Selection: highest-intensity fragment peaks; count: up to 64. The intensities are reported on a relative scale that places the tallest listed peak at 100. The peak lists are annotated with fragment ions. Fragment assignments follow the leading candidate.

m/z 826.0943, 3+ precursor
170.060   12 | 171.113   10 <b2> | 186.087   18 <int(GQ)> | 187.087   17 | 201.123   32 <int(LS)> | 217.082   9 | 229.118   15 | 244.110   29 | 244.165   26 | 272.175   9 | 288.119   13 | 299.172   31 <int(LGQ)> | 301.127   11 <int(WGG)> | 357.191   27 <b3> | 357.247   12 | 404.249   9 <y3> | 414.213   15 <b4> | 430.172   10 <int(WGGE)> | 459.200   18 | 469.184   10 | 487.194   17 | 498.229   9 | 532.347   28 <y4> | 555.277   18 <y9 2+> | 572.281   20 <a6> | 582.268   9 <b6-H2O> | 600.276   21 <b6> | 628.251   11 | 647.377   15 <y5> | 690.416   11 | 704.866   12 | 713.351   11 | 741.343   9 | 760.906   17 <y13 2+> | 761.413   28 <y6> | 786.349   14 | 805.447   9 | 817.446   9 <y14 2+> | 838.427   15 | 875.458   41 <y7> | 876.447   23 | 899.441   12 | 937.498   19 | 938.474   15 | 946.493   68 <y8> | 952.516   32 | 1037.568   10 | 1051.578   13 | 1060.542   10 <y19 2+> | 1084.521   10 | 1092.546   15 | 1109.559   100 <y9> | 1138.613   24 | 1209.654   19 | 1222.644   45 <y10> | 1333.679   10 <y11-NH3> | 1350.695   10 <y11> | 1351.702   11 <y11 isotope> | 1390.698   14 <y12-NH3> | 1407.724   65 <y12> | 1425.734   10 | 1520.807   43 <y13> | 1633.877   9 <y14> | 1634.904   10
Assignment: GLWGGEGWILGQIYANNDKLSK(cam)
Est. probability: 40%
Not ruled out: GLWGGEGWILGQIYANNDK(cam)LSK [15%]
Precursor neutral mass: 2475.261 Da

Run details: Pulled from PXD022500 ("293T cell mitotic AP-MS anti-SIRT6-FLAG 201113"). This one is from Homo sapiens. The proteins underwent trypsin digestion. Instrument = Q Exactive HF; fragmentation = HCD.